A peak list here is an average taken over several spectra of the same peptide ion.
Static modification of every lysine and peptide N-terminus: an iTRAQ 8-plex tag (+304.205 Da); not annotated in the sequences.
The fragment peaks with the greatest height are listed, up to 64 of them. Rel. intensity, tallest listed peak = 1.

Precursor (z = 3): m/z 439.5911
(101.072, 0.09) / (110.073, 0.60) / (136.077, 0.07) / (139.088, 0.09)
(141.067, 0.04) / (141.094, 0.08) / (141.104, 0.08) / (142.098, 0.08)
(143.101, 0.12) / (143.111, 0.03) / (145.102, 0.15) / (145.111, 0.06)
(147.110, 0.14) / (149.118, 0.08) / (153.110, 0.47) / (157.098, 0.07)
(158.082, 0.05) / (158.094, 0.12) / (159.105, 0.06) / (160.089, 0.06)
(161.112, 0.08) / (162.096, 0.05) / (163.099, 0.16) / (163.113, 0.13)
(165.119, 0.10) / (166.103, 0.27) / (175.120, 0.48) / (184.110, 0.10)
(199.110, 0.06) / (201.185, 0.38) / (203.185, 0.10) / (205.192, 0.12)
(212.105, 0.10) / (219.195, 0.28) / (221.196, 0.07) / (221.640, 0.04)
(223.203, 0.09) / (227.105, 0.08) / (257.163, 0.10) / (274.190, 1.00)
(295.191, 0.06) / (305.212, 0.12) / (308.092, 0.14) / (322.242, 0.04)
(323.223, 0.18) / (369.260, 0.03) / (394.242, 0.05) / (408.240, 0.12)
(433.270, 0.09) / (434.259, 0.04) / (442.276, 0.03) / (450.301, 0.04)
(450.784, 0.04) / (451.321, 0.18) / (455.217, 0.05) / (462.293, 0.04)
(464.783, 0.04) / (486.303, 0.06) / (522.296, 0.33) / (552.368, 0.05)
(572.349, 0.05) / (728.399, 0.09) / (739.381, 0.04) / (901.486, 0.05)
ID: QRPELDVR
ID confidence: 99%
Share of listed intensity explained: 33%
Assignments: 274.190 [y2+]; 175.120 [y1+]; 522.296 [b6++]; 158.094 [y1-NH3+]; 305.212 [whole tag]; 408.240 [b4++]; 257.163 [y2-NH3+]; 728.399 [y6+]; 433.270 [b1+]; 101.072 [imm Q]; 295.191 [b2++]; 572.349 [b2-NH3+]; 455.217 [int. PELD]; 464.783 [b5++]

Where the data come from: Sample: Escherichia coli. Fragmentation method: HCD.